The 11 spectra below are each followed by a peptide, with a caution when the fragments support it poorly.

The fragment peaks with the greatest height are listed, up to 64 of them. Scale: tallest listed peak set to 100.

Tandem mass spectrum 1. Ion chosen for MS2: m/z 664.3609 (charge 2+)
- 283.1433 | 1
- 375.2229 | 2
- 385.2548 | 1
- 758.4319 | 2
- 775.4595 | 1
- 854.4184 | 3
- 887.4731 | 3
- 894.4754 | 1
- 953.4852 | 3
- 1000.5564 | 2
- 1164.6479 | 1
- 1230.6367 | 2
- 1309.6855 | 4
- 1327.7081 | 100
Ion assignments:
385.25  y3 +PIR
775.46  y6 +AYR
1164.65  y9 +FLE
758.43  y6-17
887.47  y7-17
1000.56  y8-17
283.14  a2
1327.71  parent
Call: YFLEAYRPIR
Assignment confidence: very likely, 90%
Alternatives: n/a
Mods: none; Monoisotopic mass: 1326.7085 Da; Bond coverage: 3 of 9; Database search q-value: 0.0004; Residues whose order the peaks leave open: F2-E4, A5-R7, P8-R10

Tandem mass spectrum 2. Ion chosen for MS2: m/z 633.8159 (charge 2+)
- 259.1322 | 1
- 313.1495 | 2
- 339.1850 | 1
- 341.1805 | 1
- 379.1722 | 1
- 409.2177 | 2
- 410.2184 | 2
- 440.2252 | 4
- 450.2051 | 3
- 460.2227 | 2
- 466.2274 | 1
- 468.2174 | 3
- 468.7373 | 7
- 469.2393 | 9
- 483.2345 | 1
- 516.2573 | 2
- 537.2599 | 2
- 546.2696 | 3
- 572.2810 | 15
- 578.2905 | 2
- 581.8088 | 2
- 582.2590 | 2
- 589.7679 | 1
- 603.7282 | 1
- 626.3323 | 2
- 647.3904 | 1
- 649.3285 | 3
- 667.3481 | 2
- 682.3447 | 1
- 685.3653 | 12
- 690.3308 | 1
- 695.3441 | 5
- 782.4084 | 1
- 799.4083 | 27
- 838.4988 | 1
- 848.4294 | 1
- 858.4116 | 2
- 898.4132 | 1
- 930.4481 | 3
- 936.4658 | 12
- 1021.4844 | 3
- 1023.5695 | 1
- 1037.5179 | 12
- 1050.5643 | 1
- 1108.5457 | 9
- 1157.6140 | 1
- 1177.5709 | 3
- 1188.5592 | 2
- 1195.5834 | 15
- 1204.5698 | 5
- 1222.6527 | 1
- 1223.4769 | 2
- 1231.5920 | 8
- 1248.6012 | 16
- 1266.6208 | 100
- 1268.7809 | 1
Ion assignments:
409.22  y3 +AYR
572.28  y4 +Y
685.37  y5 +I
799.41  y6 +N
936.47  y7 +H
468.74  y7^2
1037.52  y8 +T
1108.55  y9 +A
1195.58  y10 +S
468.22  b5
582.26  b6 +N
695.34  b7 +I
858.41  b8 +Y
460.22  y7-17^2
546.27  y9-17^2
1177.57  y10-18
313.15  b4-18
450.21  b5-18
440.23  a5
667.35  a7
1266.62  parent
Call: ASATHNIYAYR
Assignment confidence: near certain, 99%
Alternatives: n/a
Mods: none; Monoisotopic mass: 1265.6153 Da; Bond coverage: 8 of 10; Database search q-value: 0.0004; Residues whose order the peaks leave open: A9-R11

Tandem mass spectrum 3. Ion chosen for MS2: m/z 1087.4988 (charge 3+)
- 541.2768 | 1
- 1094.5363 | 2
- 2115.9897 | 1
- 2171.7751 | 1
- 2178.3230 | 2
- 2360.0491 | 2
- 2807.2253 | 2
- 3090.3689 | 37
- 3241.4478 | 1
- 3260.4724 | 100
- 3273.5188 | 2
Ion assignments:
2115.99  y19
2360.05  y21 +ED
2807.23  y25
3090.37  y27 +PW
541.28  b5
3260.47  parent
Call: GLPWSC[Carbamidomethyl]SIEDVQNFLSDC[Carbamidomethyl]TIHDGVAGVHF
Assignment confidence: toss-up, 60%
Alternatives: n/a

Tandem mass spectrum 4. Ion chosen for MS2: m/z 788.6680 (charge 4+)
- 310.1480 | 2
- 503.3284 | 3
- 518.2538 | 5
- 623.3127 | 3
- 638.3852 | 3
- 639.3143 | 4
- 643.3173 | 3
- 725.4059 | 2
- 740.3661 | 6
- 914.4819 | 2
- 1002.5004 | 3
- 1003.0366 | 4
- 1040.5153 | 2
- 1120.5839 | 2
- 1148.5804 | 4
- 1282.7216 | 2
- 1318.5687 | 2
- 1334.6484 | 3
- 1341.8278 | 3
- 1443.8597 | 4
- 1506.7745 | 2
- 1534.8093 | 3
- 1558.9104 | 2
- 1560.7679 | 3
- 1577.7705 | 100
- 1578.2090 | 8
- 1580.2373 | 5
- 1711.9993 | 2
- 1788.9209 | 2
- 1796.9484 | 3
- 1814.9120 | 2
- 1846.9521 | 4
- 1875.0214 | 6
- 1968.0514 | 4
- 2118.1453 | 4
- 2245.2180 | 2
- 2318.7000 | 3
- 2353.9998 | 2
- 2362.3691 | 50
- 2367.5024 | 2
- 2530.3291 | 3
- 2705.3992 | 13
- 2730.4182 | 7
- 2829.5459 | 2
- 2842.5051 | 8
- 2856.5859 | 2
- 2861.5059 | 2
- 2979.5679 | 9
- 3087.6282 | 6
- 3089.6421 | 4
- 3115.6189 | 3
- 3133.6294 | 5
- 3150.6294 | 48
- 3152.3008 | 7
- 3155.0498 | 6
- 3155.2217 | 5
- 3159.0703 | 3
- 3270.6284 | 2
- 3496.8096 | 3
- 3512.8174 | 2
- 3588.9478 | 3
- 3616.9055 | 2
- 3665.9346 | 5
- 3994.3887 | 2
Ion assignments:
1282.72  y12
1534.81  y14 +DH
1875.02  y18
2245.22  y21 +QIE
2842.51  y26
2979.57  y27 +H
310.15  b3 +ATH
623.31  b6 +LAE
518.25  b9^2 +FHQ
1148.58  b10 +I
639.31  b11^2 +E
1334.65  b12 +G
1120.58  a10
Call: ATHLAEFHQIEGVIADHGLTLGHLM[Oxidation]GVLR
Assignment confidence: very likely, 90%
Alternatives: n/a
Mods: oxidation on M25; Monoisotopic mass: 3150.6397 Da; Bond coverage: 10 of 28; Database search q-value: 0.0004; Residues whose order the peaks leave open: A1-T2, L4-E6, F7-H8, V13-A15, D16-H17, G18-R29

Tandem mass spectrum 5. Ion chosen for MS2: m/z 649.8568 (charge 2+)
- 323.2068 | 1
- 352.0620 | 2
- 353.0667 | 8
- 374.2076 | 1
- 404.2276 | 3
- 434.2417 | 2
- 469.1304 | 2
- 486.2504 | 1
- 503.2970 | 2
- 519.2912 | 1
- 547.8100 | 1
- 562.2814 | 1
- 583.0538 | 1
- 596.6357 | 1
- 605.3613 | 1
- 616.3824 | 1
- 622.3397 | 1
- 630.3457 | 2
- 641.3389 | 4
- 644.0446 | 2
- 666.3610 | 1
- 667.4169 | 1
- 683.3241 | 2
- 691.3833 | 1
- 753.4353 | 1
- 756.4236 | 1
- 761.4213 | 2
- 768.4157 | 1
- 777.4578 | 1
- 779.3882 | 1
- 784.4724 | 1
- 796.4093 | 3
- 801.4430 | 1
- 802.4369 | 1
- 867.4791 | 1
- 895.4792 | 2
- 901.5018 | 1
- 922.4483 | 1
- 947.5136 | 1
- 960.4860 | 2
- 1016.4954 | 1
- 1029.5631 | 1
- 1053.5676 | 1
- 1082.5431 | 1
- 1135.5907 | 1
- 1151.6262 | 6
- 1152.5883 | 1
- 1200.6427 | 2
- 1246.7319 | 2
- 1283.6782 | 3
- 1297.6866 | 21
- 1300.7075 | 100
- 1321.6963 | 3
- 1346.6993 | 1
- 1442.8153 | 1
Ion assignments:
404.23  y3 +WAK
503.30  y4 +V
616.38  y5 +L
753.44  y6 +H
867.48  y7 +N
434.24  y7^2
547.81  y9^2 +LN
1151.63  y10 +G
683.32  b6
796.41  b7 +L
895.48  b8 +V
1152.59  b10 +WA
779.39  b7-17
768.42  a7
641.34  parent-17^2
Call: FGLNNHLVWAK
Assignment confidence: near certain, 99%
Alternatives: n/a
Mods: none; Monoisotopic mass: 1297.6931 Da; Bond coverage: 8 of 10; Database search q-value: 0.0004; Residues whose order the peaks leave open: L3-N4, W9-A10

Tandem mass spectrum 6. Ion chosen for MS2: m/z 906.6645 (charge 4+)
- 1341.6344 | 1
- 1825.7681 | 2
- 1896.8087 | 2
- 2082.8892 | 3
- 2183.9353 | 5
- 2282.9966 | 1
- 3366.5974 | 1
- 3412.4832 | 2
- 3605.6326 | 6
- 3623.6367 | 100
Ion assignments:
1825.77  y13
1896.81  y14 +A
2082.89  y15 +W
2183.94  y16 +T
2283.00  y17 +V
1341.63  b11
3623.64  parent
Call: VLQRPQTWGDC[Carbamidomethyl]VTWAC[Carbamidomethyl]HHWHTQYC[Carbamidomethyl]NNIR
Assignment confidence: toss-up, 60%
Alternatives: n/a

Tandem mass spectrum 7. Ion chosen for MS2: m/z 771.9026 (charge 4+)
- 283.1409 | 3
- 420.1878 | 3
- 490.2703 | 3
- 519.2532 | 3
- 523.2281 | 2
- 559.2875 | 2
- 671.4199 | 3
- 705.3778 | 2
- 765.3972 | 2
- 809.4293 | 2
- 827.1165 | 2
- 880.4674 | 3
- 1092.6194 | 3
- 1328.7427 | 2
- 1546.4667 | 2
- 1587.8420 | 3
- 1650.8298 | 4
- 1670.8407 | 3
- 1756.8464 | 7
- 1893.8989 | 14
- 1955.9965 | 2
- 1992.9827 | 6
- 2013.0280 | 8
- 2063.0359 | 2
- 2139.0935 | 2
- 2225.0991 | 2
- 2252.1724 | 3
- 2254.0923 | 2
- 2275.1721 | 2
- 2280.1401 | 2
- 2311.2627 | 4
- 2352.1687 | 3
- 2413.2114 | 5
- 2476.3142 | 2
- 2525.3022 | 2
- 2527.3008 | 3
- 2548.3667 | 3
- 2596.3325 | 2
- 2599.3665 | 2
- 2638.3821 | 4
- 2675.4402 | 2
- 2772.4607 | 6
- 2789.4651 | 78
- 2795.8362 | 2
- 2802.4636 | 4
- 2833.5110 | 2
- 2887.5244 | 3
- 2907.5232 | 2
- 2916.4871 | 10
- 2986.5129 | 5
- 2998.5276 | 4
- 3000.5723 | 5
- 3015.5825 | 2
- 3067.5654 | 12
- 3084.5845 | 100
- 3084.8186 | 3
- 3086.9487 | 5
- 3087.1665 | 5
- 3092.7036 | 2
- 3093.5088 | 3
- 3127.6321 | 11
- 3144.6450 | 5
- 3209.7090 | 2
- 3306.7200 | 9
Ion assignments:
1756.85  y16
1893.90  y17 +H
1992.98  y18 +V
2413.21  y22
2802.46  y25 +YIL
2916.49  y26 +N
283.14  b3 +PAN
559.29  b5 +YI
809.43  b7 +LH
880.47  b8 +A
490.27  b9^2 +V
1092.62  b10 +L
1328.74  b12 +VH
1587.84  b15 +SGD
2352.17  b22
3084.58  parent
Call: PANYILHAVLVHSGDNHGGHYVVYLNPK
Assignment confidence: very likely, 90%
Alternatives: n/a
Mods: none; Monoisotopic mass: 3083.5730 Da; Bond coverage: 12 of 27; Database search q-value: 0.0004; Residues whose order the peaks leave open: P1-A2, Y4-I5, S13-D15, N16-V22, V23-K28

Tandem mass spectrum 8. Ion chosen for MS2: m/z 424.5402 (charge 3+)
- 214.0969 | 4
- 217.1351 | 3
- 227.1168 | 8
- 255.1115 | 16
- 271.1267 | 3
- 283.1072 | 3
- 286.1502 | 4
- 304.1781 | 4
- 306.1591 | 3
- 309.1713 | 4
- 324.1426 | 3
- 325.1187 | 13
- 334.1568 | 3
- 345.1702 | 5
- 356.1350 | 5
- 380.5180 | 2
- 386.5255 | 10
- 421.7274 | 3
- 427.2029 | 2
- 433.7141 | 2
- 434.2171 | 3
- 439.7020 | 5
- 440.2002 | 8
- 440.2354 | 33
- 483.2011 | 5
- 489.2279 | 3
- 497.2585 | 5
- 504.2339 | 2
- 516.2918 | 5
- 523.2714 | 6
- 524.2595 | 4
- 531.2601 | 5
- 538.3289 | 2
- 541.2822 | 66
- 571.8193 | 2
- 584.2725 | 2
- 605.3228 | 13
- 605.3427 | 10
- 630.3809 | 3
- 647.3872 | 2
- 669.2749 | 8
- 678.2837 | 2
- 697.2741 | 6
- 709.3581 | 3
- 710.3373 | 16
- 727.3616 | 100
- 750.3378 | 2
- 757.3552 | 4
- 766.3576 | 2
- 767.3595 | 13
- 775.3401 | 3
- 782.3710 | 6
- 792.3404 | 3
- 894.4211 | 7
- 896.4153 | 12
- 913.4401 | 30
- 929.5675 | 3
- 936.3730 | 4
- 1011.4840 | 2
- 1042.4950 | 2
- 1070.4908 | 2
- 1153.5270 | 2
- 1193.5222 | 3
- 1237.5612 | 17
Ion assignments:
440.24  y3 +HQR
541.28  y4 +T
727.36  y5 +W
913.44  y6 +W
386.53  y8^3 +PF
286.15  y2-17
523.27  y4-18
524.26  y4-17
709.36  y5-18
710.34  y5-17
896.42  y6-17
1042.50  y7-18
306.16  internal FW-28
334.16  internal FW
Call: NPFWWTHQR
Assignment confidence: near certain, 99%
Alternatives: n/a
Mods: none; Monoisotopic mass: 1270.5996 Da; Bond coverage: 5 of 8; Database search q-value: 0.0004; Residues whose order the peaks leave open: P2-F3, H7-R9

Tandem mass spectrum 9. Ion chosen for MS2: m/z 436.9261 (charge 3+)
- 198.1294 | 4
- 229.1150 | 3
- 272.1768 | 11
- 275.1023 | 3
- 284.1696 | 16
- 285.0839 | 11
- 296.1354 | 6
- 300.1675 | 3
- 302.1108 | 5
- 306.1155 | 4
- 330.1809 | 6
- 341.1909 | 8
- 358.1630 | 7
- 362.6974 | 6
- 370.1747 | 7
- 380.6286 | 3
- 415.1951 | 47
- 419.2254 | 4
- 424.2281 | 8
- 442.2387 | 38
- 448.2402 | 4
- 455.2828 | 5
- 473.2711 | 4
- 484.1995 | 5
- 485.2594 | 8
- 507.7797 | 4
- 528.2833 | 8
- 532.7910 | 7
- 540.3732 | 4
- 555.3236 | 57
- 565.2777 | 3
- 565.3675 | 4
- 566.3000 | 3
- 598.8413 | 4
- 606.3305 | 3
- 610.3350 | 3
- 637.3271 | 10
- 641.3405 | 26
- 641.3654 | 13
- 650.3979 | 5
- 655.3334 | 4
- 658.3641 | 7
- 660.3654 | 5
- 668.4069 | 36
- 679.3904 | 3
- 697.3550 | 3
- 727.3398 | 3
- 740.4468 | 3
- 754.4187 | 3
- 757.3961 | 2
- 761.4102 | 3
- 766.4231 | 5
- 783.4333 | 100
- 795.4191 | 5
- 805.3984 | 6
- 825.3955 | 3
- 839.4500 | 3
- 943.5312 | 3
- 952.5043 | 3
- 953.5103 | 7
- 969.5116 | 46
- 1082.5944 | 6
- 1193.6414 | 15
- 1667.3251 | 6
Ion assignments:
284.17  y2 +HK
341.19  y3 +G
442.24  y4 +T
555.32  y5 +L
668.41  y6 +I
783.43  y7 +D
969.51  y8 +W
485.26  y8^2
1082.59  y9 +I
641.37  b5
424.23  y4-18
650.40  y6-18
532.79  y9-18^2
272.18  internal IW-28
296.14  internal TGH
300.17  internal IW
302.11  internal WD
415.20  internal IWD
528.28  internal IIWD
Call: IIIWDILTGHK
Assignment confidence: near certain, 99%
Alternatives: n/a
Mods: none; Monoisotopic mass: 1307.7602 Da; Bond coverage: 8 of 10; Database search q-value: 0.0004; Residues whose order the peaks leave open: H10-K11

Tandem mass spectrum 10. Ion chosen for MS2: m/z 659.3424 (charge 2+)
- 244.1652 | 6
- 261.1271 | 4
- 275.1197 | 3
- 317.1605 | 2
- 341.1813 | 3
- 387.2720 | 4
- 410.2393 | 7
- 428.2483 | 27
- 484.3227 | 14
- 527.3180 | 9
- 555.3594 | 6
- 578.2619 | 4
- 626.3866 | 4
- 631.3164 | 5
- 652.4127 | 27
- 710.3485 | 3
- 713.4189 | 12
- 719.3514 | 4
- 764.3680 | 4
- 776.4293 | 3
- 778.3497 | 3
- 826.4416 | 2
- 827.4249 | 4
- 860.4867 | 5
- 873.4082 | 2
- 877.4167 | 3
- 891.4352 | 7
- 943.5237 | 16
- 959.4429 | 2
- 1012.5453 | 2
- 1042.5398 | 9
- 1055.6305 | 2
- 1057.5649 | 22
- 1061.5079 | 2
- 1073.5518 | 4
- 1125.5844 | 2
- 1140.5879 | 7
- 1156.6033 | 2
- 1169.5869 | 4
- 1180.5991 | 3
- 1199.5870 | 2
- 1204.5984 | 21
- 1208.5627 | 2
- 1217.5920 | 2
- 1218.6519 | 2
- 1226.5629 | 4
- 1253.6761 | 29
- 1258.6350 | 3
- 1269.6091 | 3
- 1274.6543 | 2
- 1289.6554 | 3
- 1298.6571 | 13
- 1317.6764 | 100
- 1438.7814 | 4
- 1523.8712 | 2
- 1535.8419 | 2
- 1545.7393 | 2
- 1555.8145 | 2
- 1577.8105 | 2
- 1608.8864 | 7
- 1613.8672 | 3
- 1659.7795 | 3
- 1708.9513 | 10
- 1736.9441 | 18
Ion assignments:
244.17  y2 +PK
428.25  y4 +PS
527.32  y5 +V
626.39  y6 +V
713.42  y7 +S
860.49  y8 +F
943.52  y9 +T[Dehydrated]
1057.56  y10 +N
1204.60  y11 +M[Oxidation]
261.13  b2 +IM[Oxidation]
410.24  y4-18
826.44  b8-64
873.41  b8-17
Call: IM[Oxidation]NT[Dehydrated]FSVVPSPK
Assignment confidence: very likely, 90%
Alternatives: n/a
Mods: oxidation on M2 and dehydration on T4; Monoisotopic mass: 1316.6799 Da; Bond coverage: 9 of 11; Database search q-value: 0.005; Residues whose order the peaks leave open: P9-S10, P11-K12

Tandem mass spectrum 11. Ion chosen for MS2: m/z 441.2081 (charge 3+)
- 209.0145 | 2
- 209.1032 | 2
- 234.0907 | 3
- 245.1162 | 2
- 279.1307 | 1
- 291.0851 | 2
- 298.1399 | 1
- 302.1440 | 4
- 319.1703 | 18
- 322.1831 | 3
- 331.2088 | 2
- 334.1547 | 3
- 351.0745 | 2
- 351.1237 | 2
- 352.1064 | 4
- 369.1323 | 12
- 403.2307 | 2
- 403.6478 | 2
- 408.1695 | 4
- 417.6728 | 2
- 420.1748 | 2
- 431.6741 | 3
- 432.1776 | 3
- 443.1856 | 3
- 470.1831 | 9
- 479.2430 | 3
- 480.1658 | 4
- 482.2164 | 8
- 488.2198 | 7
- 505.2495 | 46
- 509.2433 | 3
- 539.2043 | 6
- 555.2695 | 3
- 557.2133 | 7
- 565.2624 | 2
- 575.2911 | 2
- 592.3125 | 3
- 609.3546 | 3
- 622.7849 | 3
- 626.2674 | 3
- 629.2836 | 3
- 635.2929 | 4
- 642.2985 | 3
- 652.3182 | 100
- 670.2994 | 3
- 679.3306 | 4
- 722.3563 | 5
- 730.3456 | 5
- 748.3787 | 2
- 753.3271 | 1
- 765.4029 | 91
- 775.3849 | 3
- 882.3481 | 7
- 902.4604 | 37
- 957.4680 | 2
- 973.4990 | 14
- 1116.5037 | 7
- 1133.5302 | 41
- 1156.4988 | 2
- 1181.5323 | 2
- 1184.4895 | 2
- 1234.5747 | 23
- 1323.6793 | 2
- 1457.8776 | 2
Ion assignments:
319.17  y3 +SGR
505.25  y4 +W
652.32  y5 +F
765.40  y6 +L
902.46  y7 +H
973.50  y8 +A
1133.53  y9 +C[Carbamidomethyl]
1234.57  y10 +T
557.21  b5
670.30  b6 +L
302.14  y3-17
488.22  y4-17
635.29  y5-17
748.38  y6-17
1116.50  y9-17
539.20  b5-18
642.30  a6
209.10  internal AH
334.15  internal FW
369.13  internal C[Carbamidomethyl]AH
470.18  internal TC[Carbamidomethyl]AH
482.22  internal C[Carbamidomethyl]AHL
Call: STC[Carbamidomethyl]AHLFWSGR
Assignment confidence: near certain, 99%
Alternatives: n/a
Mods: carbamidomethylation on C3; Monoisotopic mass: 1320.6033 Da; Bond coverage: 8 of 10; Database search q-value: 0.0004; Residues whose order the peaks leave open: S9-R11

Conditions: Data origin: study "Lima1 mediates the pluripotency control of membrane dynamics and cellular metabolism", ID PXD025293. Species of origin: Mus musculus. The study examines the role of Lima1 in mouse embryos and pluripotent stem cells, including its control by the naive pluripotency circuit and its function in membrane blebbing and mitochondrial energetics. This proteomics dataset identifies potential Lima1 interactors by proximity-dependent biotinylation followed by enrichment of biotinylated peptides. The digest was prepared with trypsin. Tandem mass spectra were obtained on timsTOF Pro. Fragment peaks have been charge-reduced to 1+ wherever their charge could be determined.